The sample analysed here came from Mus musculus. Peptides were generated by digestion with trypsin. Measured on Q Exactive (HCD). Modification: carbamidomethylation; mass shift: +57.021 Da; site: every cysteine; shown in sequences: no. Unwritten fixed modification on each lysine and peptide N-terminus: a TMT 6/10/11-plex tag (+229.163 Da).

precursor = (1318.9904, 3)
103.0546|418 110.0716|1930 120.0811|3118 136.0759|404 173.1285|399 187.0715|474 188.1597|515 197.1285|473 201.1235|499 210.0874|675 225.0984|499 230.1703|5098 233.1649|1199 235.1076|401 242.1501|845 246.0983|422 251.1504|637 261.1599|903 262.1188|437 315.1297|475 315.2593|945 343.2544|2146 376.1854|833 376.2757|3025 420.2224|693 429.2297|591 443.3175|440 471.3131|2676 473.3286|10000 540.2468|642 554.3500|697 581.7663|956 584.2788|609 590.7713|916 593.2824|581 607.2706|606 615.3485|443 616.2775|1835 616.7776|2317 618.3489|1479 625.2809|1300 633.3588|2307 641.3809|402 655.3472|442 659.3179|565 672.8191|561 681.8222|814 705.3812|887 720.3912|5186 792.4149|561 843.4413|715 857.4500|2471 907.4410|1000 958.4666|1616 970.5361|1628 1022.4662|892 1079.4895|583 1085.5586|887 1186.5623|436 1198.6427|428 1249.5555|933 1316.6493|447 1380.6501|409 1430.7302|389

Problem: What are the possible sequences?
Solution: LQM(ox)SSDDGTSLLFLDFGGAEGEIQLDLHSCPK
Confidence in the match: high
Other possibilities: none close

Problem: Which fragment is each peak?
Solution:
immonium H 110.0716
immonium F 120.0811
int SL-CO 173.1285
int EG 187.0715
int SL 201.1235
int HS 225.0984
whole tag 230.1703
int LF-CO 233.1649
int IQ 242.1501
int LH 251.1504
int LF 261.1599
int FGG 262.1188
int GGAE 315.1297
a1 315.2593
b1 343.2544
int FLD 376.1854
y1 376.2757
y5-H2O^2+ 420.2224
y5^2+ 429.2297
a2 443.3175
b2 471.3131
y2 473.3286
b3-CH4SO 554.3500
y3-H2O 615.3485
b3 618.3489
y3 633.3588
b4-CH4SO 641.3809
y9-NH3^2+ 655.3472
b4 705.3812
y4 720.3912
b5 792.4149
b6-CH4SO 843.4413
y5 857.4500
b6 907.4410
b7-CH4SO 958.4666
y6 970.5361
b7 1022.4662
b8 1079.4895
y7 1085.5586
y8 1198.6427
b10-H2O 1249.5555
b11-CH4SO 1316.6493
b11 1380.6501

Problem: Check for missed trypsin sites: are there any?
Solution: Missed cleavages: none.

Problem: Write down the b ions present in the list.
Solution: b1, b2, b3, b4, b5, b6, b7, b8 and b11.

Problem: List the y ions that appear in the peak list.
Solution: y1, y2, y3, y4, y5, y6, y7 and y8.

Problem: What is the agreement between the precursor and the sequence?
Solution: Taking 1318.9884 as the calculated m/z, the error equals +1.5 ppm.